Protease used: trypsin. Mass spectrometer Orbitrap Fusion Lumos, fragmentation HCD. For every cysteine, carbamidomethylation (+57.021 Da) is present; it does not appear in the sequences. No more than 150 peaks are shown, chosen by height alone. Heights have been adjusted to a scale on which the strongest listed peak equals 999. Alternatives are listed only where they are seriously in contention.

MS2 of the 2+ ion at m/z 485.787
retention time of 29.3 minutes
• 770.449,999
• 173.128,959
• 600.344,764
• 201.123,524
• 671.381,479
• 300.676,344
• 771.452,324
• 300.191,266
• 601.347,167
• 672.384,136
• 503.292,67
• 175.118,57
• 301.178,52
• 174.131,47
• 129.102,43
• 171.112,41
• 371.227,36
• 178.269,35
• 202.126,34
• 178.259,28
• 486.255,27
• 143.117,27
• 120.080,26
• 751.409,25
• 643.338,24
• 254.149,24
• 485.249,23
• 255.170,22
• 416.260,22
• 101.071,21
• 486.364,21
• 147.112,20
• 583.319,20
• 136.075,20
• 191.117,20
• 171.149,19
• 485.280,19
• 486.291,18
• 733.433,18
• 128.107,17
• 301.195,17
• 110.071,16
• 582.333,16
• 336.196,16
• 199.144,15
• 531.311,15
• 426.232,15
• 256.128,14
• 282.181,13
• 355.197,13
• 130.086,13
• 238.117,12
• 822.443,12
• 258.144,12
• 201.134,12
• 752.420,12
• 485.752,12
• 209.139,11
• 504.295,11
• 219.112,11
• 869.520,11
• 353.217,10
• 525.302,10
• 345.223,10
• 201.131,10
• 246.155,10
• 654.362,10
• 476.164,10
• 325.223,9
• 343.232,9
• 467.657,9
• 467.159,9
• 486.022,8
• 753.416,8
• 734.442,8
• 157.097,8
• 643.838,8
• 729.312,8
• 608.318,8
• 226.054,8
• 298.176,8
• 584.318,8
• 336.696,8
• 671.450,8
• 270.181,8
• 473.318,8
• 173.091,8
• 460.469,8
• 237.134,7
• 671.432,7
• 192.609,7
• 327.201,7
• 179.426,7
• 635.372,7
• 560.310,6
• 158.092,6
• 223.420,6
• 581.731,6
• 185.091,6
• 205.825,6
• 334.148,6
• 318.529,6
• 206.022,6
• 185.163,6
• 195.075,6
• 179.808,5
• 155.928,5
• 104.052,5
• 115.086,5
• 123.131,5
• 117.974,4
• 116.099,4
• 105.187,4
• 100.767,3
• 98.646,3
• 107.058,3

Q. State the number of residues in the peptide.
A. It has 10 residues.

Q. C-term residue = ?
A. R (arginine).

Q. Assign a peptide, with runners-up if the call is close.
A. TVVAPSAVAR - 99%

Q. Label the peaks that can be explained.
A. {"143.117": "VA-CO internal", "157.097": "PS-CO internal", "158.092": "y1-NH3", "171.112": "VA internal", "171.149": "VV-CO internal", "173.128": "a2", "174.131": "a2 iso1", "175.118": "y1", "185.091": "PS internal", "199.144": "VV internal", "201.123": "b2", "202.126": "b2 iso1", "238.117": "APS-H2O internal", "246.155": "y2", "256.128": "APS internal", "258.144": "SAV internal", "270.181": "VVA internal", "282.181": "b3-H2O", "300.191": "b3", "300.676": "y6 2+", "301.178": "y6 2+ iso1", "301.195": "b3 iso1", "336.196": "y7 2+", "336.696": "y7 2+ iso1", "343.232": "a4", "345.223": "y3", "353.217": "b4-H2O", "355.197": "VAPS internal", "371.227": "b4", "416.260": "y4", "426.232": "PSAVA internal", "503.292": "y5", "504.295": "y5 iso1", "582.333": "y6-H2O", "583.319": "y6-NH3", "584.318": "y6-NH3 iso1", "600.344": "y6", "601.347": "y6 iso1", "654.362": "y7-NH3", "671.381": "y7", "672.384": "y7 iso1", "770.449": "y8", "771.452": "y8 iso1", "869.520": "y9"}